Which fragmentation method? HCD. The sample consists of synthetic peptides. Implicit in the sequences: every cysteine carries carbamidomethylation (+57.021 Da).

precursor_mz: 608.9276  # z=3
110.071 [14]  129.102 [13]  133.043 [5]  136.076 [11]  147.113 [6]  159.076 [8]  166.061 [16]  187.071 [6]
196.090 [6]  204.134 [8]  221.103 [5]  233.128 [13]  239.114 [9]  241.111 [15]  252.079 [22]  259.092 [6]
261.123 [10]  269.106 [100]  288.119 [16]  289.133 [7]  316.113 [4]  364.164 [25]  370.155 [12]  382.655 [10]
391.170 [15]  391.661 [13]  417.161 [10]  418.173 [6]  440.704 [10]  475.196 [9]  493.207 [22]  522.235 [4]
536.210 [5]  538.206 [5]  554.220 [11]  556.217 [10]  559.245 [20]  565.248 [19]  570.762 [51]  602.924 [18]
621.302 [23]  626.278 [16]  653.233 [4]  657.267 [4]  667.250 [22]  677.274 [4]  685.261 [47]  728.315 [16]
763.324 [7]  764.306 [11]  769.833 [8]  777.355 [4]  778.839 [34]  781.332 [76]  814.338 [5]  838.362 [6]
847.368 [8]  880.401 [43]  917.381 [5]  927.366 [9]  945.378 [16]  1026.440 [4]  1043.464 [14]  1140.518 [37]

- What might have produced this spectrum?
  MHTGEEPYVCKECGK
Match probability: 99%
Close rivals: -

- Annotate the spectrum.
  147.113 [y1], 204.134 [y2], 364.164 [y3], 493.207 [y4], 621.302 [y5], 781.332 [y6], 391.170 [y6++], 880.401 [y7], 440.704 [y7++], 1043.464 [y8], 522.235 [y8++], 1140.518 [y9], 570.762 [y9++], 728.315 [y12++], 778.839 [y13++], 847.368 [y14++], 565.248 [y14+++], 269.106 [b2], 370.155 [b3], 556.217 [b5], 685.261 [b6], 391.661 [b7++], 945.378 [b8], 129.102 [y1-H2O], 475.196 [y4-H2O], 763.324 [y6-H2O], 626.278 [y10-H2O++], 769.833 [y13-H2O++], 838.362 [y14-H2O++], 538.206 [b5-H2O], 667.250 [b6-H2O], 764.306 [b7-H2O], 382.655 [b7-H2O++], 927.366 [b8-H2O], 1026.440 [b9-H2O], 241.111 [a2], 657.267 [a6], 917.381 [a8], 602.924 [parent-H2O+++], 159.076 [int TG], 187.071 [int GE], 221.103 [int HT-H2O], 233.128 [int PY-CO], 239.114 [int HT], 259.092 [int EE], 261.123 [int PY], 288.119 [int TGE], 289.133 [int CK], 316.113 [int GEE], 417.161 [int TGEE], 418.173 [int CKE], 777.355 [int PYVCKE], 110.071 [imm(H)], 133.043 [imm(C(cam))], 136.076 [imm(Y)]